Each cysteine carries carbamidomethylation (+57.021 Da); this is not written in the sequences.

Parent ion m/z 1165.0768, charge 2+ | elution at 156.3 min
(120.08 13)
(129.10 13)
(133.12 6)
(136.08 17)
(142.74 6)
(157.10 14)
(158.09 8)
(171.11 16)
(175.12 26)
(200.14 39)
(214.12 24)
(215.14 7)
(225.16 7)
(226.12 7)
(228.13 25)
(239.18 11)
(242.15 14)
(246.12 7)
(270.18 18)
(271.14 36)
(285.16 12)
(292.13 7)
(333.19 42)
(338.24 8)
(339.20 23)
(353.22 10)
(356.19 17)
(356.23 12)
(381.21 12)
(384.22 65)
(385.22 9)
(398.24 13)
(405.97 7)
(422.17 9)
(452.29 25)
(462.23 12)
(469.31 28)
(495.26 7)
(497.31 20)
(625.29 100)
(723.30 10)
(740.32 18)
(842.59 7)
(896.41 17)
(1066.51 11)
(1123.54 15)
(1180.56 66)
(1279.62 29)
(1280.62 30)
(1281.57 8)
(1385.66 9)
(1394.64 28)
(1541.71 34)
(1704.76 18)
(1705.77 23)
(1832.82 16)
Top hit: LGVNIQYFDVGGGLGVDYEGTR
Confidence in the match: 99%
Mods: none
Mass error: +0.2 ppm
Bonds covered: 17 of 21
Measured neutral mass: 2328.139 Da
Order taken from the database: L1-G2, G13-L14, G15-V16, G20-T21
Fragment ions: imm(F) at 120.08, GV-CO internal at 129.10, imm(Y) at 136.08, GV internal at 157.10, y1-NH3 at 158.09, b2 at 171.11, y1 at 175.12, NI-CO internal at 200.14, VN internal at 214.12, NI internal at 228.13, IQ internal at 242.15, b3 at 270.18, GVN internal at 271.14, GGGL internal at 285.16, QY internal at 292.13, y3 at 333.19, NIQ internal at 356.19, b4 at 384.22, y4 at 462.23, a5 at 469.31, b5 at 497.31, y5 at 625.29, y6-NH3 at 723.30, y6 at 740.32, y8 at 896.41, y10 at 1066.51, y11 at 1123.54, y12 at 1180.56, y13 at 1279.62, y13 M+1 at 1280.62, y14 at 1394.64, y15 at 1541.71, y16 at 1704.76, y16 M+1 at 1705.77, y17 at 1832.82

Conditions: Species in the dataset: Candida albicans and Proteus mirabilis HI4320. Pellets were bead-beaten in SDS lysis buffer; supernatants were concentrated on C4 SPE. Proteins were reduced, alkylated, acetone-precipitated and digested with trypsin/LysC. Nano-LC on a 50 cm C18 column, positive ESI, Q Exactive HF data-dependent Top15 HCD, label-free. Conditions of this sample: strain: HI4320; medium: KBM cell culture medium; treatment: none (unconditioned medium); time: 5 h. Protein cleavage by trypsin. Measurements were performed with Q Exactive HF as the instrument.